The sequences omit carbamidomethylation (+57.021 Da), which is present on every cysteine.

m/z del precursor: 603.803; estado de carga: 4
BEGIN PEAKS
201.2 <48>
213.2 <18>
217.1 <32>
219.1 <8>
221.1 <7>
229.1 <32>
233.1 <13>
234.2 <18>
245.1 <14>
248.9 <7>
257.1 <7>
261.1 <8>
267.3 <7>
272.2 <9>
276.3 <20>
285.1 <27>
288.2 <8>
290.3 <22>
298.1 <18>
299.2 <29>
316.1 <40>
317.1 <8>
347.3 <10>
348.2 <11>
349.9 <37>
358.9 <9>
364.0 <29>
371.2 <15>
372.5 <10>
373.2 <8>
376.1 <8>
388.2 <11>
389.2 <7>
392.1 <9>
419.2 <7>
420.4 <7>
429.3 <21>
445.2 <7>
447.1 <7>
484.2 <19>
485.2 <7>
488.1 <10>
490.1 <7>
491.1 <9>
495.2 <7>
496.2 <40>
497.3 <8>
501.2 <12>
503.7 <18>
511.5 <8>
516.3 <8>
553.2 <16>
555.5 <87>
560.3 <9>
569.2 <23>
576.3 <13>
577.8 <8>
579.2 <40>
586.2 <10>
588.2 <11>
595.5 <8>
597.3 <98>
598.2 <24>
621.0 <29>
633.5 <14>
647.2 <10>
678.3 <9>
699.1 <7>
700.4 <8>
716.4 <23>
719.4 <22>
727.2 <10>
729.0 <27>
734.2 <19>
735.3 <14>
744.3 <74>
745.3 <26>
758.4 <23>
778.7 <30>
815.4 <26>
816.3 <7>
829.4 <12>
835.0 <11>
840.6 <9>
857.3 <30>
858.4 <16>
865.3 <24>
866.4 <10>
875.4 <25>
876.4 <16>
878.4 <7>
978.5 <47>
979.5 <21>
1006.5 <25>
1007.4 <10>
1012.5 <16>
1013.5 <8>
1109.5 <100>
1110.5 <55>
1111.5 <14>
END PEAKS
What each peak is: 217.1 -> y(2)-NH3 | 234.2 -> y(2) | 257.1 -> a(3) | 285.1 -> b(3) | 299.2 -> b(6)++ | 347.3 -> y(3) | 429.3 -> b(8)++ | 484.2 -> y(4) | 485.2 -> y(4) isotope | 496.2 -> b(5) | 497.3 -> b(5) isotope | 555.5 -> y(9)++ | 579.2 -> b(6)-H2O | 597.3 -> b(6) | 598.2 -> b(6) isotope | 621.0 -> y(10)++ | 647.2 -> y(5) | 678.3 -> y(11)++ | 716.4 -> y(6)-H2O or a(7) | 729.0 -> y(12)++ | 744.3 -> b(7) | 745.3 -> b(7) isotope | 778.7 -> y(13)++ | 829.4 -> a(8) | 835.0 -> y(14)++ | 857.3 -> b(8) | 858.4 -> b(8) isotope | 865.3 -> y(7) | 866.4 -> y(7) isotope | 1012.5 -> y(8) | 1013.5 -> y(8) isotope | 1109.5 -> y(9) | 1110.5 -> y(9) isotope
Sequences that fit:
1. RGAPNTFIVTDMPFMSYHLSK, 99%
Modified residues: none
Elemental formula: C109H166N28O30S2
Calculated monoisotopic mass: 2411.1766 Da
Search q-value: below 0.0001
Protein match: 3-methyl-2-oxobutanoate hydroxymethyltransferase (panB, P52996)
Position in protein: 72-92
Taxon: Bacillus subtilis
Precursor neutral mass: 2411.183 Da

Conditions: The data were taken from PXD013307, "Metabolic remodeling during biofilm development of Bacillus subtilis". Organism of origin: Bacillus subtilis subsp. subtilis NCIB 3610 = ATCC 6051 = DSM 10. Conditions of this sample: strain: NCIB 3610; material: pellicle biofilm cells; time: 28 h. Cleaved with trypsin. Precursor fragmentation: HCD. MS2 resolution: low (0.5 m/z tolerance).